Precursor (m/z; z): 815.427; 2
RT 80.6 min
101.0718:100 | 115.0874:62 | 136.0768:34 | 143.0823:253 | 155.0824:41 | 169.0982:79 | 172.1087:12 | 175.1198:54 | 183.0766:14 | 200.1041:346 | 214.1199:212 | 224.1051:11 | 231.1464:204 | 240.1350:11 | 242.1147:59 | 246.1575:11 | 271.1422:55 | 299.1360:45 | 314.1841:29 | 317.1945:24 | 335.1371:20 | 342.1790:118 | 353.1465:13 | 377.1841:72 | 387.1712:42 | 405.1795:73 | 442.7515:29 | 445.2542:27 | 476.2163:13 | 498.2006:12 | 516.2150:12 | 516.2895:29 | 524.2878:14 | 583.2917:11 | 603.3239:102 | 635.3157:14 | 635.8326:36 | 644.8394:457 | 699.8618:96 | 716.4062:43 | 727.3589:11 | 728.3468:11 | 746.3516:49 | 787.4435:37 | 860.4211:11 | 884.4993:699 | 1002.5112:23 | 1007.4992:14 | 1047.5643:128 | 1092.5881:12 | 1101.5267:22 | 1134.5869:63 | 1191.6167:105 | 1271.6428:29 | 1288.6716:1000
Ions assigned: y1 = 175.12, y2 = 246.16, y3 = 317.19, y4 = 445.25, y5 = 516.29, y6 = 603.32, y7 = 716.41, y8 = 787.44, y9 = 884.50, y9^2 = 442.75, y10 = 1047.56, y10^2 = 524.29, y11 = 1134.59, y12 = 1191.62, y13 = 1288.67, y13^2 = 644.84, b2 = 143.08, b3 = 214.12, b4 = 342.18, b7 = 583.29, b8 = 746.35, y13-NH3 = 1271.64, y13-H2O^2 = 635.83, y14-H2O^2 = 699.86, b8-H2O = 728.35, a2 = 115.09, a4 = 314.18, PG internal = 155.08, PA internal = 169.10, AQ-CO internal = 172.11, AQ internal = 200.10, PGS-H2O internal = 224.11, PGS internal = 242.11, AAQ internal = 271.14, PGSY internal = 405.18, imm Q = 101.07, imm Y = 136.08
Top candidate: AAAQPGSYPALSAQAAR
Probability: 99%
Modifications: none | Cleavages seen: 15 of 16 | Source protein: Acetyl-coenzyme A synthetase 2-like, mitochondrial (ACSS1, Q9NUB1) | Species: Homo sapiens | Measured neutral mass: 1628.839 Da

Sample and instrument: Origin (species): Homo sapiens. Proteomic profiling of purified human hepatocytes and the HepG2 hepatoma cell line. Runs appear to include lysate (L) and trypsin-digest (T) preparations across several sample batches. Sample details: method: Q Exactive, LC-MS/MS. Fragmented by HCD.